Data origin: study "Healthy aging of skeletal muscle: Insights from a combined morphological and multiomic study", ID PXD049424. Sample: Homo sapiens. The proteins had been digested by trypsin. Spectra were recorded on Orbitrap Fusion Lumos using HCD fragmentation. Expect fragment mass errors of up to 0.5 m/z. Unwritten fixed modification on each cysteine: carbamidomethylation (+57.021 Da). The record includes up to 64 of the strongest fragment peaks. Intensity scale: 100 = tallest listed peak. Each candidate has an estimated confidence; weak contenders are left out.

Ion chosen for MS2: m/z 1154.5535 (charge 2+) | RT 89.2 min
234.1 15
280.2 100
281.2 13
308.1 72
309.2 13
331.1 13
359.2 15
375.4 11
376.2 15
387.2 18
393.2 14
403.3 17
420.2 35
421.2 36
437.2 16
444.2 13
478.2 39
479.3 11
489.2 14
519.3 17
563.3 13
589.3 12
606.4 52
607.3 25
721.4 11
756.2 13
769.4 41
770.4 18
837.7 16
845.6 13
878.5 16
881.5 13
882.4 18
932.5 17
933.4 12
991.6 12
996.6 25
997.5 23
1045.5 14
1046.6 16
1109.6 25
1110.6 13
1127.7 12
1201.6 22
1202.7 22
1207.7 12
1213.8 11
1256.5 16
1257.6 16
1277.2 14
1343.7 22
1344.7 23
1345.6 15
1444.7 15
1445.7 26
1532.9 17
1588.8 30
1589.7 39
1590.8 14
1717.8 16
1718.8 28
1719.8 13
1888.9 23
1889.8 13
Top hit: CFIGLEGSTSFLNLYSVDASK [probable, 90%]
Mods: only the fixed ones
Elemental formula: C103H158N24O34S
Mass error: -7.3 ppm
Intensity explained: 55%
Bonds covered: 15 of 20
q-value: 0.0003
Protein match: Titin (TTN, Q8WZ42)
Annotation: a2 280.2, b2 308.1, y6 606.4, y7 769.4, b4 478.2, b3 421.2, y4 420.2, y15 1588.8, y6 13C 607.3, y9 996.6, y10 1109.6, y12 13C 1344.7, b17 1888.9, y12 1343.7, y8 882.4, y7 13C 770.4, y5 519.3, b3-18 or y4-17 403.3, y16 1717.8, y13 1444.7, y2 234.1, a3 393.2, y10 13C 1110.6, a5 563.3, b17 13C 1889.8, y6-17 589.3, b4 13C 479.3